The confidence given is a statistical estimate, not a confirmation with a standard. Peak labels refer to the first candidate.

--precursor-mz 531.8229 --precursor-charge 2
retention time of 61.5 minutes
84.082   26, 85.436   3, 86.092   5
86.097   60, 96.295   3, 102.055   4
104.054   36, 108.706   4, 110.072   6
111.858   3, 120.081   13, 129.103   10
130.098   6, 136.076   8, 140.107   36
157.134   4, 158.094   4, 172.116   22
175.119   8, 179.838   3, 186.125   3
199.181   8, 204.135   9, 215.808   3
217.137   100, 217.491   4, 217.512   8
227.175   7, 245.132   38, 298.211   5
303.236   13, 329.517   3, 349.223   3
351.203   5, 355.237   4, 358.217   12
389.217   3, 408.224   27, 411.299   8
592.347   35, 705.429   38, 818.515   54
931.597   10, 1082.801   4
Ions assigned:
y2 204.135
y3 351.203
y4 408.224
y5 592.347
y6 705.429
y7 818.515
y8 931.597
b2 245.132
b3 358.217
y1-H2O 129.103
y2-H2O 186.125
a2 217.137
LL-CO internal 199.181
LL internal 227.175
LK[+56.0262] internal 298.211
LK[+56.0262]G internal 355.237
K[+56.0262]GF internal 389.217
LLK[+56.0262] internal 411.299
K-NH3 immonium 84.082
L/I immonium 86.097
M immonium 104.054
F immonium 120.081
Peptide matches: {"MLLLK[+56.0262]GFGK": "probable"}
Monoisotopic mass: 1061.6307 Da; Error: +0.5 ppm; Intensity explained: 77%; Cleavages seen: 7 of 8; Organism: Homo sapiens

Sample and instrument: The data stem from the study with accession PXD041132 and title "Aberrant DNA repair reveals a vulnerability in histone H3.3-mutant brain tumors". The sample was sourced from Homo sapiens. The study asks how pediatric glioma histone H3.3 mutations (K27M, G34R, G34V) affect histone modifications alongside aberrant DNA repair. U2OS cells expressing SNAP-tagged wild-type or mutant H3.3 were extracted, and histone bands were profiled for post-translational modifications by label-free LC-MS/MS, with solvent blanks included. Conditions of this sample: strain: U2OS; material: cells (histone gel bands from total extract). The sample was digested using trypsin. Note that the data were acquired on Q Exactive HF with HCD fragmentation.